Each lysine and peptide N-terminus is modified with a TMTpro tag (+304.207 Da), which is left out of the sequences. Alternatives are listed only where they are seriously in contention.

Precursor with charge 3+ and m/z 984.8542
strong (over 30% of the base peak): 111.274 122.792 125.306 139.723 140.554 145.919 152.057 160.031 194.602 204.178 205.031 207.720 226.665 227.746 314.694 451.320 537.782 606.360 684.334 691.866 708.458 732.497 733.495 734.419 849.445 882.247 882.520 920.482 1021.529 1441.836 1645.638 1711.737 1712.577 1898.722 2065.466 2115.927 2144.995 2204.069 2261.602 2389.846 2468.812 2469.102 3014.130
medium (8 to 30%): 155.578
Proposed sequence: VAMQDATAQM[+15.9949]AMLQFISSGLSK (confidence 0.85)
PTMs: oxidation on M10
Formula: C115[13C]14H216N28[15N]4O39S3
Theoretical neutral mass: 2951.5416 Da
Explained intensity: 25%
Bond coverage: 8 of 21
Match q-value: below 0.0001
Precursor neutral mass: 2951.541 Da
Explained peaks: 451.320: y1+ | 849.445: b5+ | 708.458: y4+ | 882.520: y6+ | 920.482: b6+ | 734.419: b4+ | 606.360: b3+ | 1021.529: b7+

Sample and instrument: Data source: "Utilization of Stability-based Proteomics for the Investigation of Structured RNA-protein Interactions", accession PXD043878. Sample origin: Homo sapiens. Sample conditions: strain: LNCaP; material: nuclear lysate. The proteins were cleaved with trypsin. Fragmentation was carried out by HCD, with Orbitrap Exploris 480 as the instrument.